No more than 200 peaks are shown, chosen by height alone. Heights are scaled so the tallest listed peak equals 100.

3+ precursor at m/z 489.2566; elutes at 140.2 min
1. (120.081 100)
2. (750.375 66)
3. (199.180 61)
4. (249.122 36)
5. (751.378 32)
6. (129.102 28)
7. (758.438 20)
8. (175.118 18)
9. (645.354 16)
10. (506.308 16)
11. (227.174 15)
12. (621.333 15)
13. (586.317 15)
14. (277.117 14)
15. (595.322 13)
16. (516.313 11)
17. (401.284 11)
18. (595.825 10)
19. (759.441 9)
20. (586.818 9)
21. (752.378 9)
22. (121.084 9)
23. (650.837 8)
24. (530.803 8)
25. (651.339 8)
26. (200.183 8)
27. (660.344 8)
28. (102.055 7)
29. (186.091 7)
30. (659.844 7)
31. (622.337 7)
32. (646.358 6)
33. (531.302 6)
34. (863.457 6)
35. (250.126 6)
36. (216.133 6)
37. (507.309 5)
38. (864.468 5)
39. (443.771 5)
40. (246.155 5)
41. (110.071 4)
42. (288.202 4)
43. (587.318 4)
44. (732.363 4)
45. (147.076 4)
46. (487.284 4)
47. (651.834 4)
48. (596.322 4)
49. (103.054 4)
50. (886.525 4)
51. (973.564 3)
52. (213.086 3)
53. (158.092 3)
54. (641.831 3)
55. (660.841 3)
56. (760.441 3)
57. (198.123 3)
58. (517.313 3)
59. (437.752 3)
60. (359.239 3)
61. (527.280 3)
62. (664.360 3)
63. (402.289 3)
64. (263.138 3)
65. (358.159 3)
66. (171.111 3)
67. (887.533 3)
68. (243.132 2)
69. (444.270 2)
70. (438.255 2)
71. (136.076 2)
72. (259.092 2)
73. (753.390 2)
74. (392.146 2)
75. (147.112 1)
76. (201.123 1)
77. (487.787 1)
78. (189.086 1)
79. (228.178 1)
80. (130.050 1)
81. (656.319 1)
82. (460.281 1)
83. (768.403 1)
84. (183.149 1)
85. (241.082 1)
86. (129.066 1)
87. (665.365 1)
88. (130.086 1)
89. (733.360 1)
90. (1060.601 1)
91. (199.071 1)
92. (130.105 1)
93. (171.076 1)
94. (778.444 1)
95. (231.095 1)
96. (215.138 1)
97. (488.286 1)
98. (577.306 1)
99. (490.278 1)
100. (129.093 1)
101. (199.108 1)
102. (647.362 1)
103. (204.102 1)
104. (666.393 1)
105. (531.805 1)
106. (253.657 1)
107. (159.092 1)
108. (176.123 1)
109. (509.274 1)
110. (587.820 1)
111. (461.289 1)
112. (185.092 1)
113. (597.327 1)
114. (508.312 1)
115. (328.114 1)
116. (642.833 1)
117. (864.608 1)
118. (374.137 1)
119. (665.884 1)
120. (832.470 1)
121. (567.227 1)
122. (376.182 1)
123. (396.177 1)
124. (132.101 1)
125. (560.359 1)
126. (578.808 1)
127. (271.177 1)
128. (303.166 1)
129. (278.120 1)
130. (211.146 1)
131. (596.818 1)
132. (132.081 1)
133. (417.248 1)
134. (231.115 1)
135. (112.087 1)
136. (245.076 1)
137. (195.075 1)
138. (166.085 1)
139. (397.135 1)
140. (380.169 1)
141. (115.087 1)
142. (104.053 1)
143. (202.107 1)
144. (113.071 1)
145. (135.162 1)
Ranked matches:
1. FEESSKLEDLLR | 0.99
Modified residues: none
Elemental formula: C64H104N16O23
Calculated monoisotopic mass: 1464.7460 Da
Error: +1.3 ppm
Share of listed intensity explained: 64%
Protein match: X-ray repair cross-complementing protein 6 (XRCC6, P12956)
Residues: 233-244
Species: Homo sapiens
Neutral mass: 1464.748 Da
Stretches of unproven order: none
Annotation: 175.118: y1 | 288.202: y2 | 401.284: y3 | 516.313: y4 | 645.354: y5 | 758.438: y6 | 886.525: y7 | 443.771: y7²⁺ | 973.564: y8 | 487.284: y8²⁺ | 1060.601: y9 | 530.803: y9²⁺ | 595.322: y10²⁺ | 659.844: y11²⁺ | 277.117: b2 | 158.092: y1-NH3 | 271.177: y2-NH3 | 586.317: y10-H2O²⁺ | 650.837: y11-H2O²⁺ | 249.122: a2 | 198.123: SK-H2O internal | 199.180: LL-CO internal | 215.138: LE-CO internal | 216.133: SK internal | 227.174: LL internal | 231.095: EE-CO internal | 241.082: EE-H2O internal | 243.132: LE internal | 245.076: ED internal | 259.092: EE internal | 303.166: SSK internal | 358.159: LED internal | 102.055: immonium E | 112.087: immonium R-NH3 | 120.081: immonium F | 121.084: immonium F M+1 | 176.123: y1 M+1 | 200.183: LL-CO internal M+1 | 228.178: LL internal M+1 | 250.126: a2 M+1 | 278.120: b2 M+1 | 402.289: y3 M+1 | 444.270: y7²⁺ M+1 | 487.787: y8²⁺ M+1 | 488.286: y8²⁺ M+2 | 517.313: y4 M+1 | 531.302: y9²⁺ M+1 | 531.805: y9²⁺ M+2 | 586.818: y10-H2O²⁺ M+1 | 587.318: y10-H2O²⁺ M+2 | 587.820: y10-H2O²⁺ M+3 | 595.825: y10²⁺ M+1 | 596.322: y10²⁺ M+2 | 596.818: y10²⁺ M+3 | 646.358: y5 M+1 | 647.362: y5 M+2 | 651.339: y11-H2O²⁺ M+1 | 651.834: y11-H2O²⁺ M+2 | 660.344: y11²⁺ M+1 | 660.841: y11²⁺ M+2 | 759.441: y6 M+1 | 760.441: y6 M+2 | 887.533: y7 M+1

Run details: The biological source of the sample is Homo sapiens. Acquired with HCD fragmentation.